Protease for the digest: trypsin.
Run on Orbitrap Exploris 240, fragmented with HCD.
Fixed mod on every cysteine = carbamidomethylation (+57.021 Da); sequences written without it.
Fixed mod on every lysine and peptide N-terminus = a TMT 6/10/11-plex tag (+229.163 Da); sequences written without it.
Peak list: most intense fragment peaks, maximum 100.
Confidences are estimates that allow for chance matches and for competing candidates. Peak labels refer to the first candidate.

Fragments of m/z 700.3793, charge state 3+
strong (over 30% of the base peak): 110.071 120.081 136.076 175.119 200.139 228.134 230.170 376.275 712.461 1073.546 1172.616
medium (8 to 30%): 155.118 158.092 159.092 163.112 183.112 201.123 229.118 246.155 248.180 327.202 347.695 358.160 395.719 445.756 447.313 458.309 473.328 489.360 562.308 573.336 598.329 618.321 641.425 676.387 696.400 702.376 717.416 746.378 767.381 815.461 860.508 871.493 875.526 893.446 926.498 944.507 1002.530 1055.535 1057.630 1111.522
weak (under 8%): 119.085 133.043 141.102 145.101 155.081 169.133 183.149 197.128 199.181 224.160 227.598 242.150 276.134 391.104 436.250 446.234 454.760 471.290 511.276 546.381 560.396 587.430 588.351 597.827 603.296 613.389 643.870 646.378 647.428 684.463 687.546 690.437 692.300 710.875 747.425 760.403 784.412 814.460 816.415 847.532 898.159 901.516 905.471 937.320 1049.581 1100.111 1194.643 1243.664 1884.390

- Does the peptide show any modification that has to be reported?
  No modification to report.

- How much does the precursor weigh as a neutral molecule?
  It comes to 2098.116 Da, via (m/z − 1.00728) × 3.

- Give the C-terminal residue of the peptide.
  R, that is, arginine.

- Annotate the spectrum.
  175.119 [y1+], 446.234 [y4+], 618.321 [y6+], 746.378 [y7+], 893.446 [y8+], 1111.522 [y10+], 641.425 [b4+], 712.461 [b5+], 875.526 [b6+], 158.092 [y1-NH3+], 1057.630 [b8-H2O+], 684.463 [a5+], 120.081 [imm(F)], 136.076 [imm(Y)], 230.170 [cleaved tag]

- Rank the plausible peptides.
  LALNAYLSMFQATAAER [99%]

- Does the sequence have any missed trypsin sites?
  Zero.

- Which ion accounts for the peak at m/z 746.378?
  The ion at m/z 746.378 is y7+, corresponding to the last 7 residues (QATAAER), charge 1+.

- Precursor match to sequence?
  Theoretical m/z = 700.3767, thus error = +3.7 ppm.

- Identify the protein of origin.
  ABPBG27 (Scgb2b27, Q8R1E9), residues 40 to 56 (other genes whose proteins hold it: 1).